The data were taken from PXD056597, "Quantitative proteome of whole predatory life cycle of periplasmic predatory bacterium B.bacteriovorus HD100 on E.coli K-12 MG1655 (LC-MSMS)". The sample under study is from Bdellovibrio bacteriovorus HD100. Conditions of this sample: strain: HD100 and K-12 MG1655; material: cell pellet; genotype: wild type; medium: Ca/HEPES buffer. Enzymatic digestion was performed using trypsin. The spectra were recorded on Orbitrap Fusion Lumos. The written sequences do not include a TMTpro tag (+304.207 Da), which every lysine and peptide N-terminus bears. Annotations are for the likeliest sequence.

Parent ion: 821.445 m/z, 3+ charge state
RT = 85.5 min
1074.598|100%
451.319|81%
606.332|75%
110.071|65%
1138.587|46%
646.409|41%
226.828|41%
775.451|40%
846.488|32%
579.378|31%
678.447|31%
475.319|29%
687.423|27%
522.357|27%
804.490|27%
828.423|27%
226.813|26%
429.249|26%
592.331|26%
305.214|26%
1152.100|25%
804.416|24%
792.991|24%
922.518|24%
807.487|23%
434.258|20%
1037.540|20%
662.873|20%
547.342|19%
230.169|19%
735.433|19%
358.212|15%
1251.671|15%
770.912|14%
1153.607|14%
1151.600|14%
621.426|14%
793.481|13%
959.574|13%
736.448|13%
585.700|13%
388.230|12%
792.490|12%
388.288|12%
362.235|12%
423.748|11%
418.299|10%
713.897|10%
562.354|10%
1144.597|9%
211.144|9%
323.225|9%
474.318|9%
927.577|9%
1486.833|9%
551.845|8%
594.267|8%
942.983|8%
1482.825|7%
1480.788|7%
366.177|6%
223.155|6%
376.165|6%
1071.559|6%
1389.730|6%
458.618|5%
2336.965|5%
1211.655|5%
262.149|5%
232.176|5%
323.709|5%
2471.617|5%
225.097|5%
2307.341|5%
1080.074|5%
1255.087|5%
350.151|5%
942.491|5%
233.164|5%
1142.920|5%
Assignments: 451.319 (y1); 579.378 (y2); 678.447 (y3); 807.487 (y4); 922.518 (y5); 1037.540 (y6); 1138.587 (y7); 1251.671 (y8); 434.258 (b1); 547.342 (b2); 646.409 (b3); 775.451 (b4); 846.488 (b5); 959.574 (b6); 1074.598 (b7); 1211.655 (b8); 606.332 (b8^2+); 662.873 (b9^2+); 770.912 (b11^2+); 828.423 (b12^2+); 562.354 (y2-NH3); 366.177 (LDH internal); 110.071 (imm H); 305.214 (intact tag)
Leading candidate: ELVEALDHLTDDEVQK
Confidence in the match: very strong, 99%
Also possible: none found
Chemical formula: C95[13C]14H178N22[15N]4O37
Intensity explained: 53%
Bond coverage: 15 of 15
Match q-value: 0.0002
Protein: Putative glycosyltransferase (Bd1868, Q6MLY5)
Neutral mass: 2461.313 Da
Order not fixed by the main ion series: none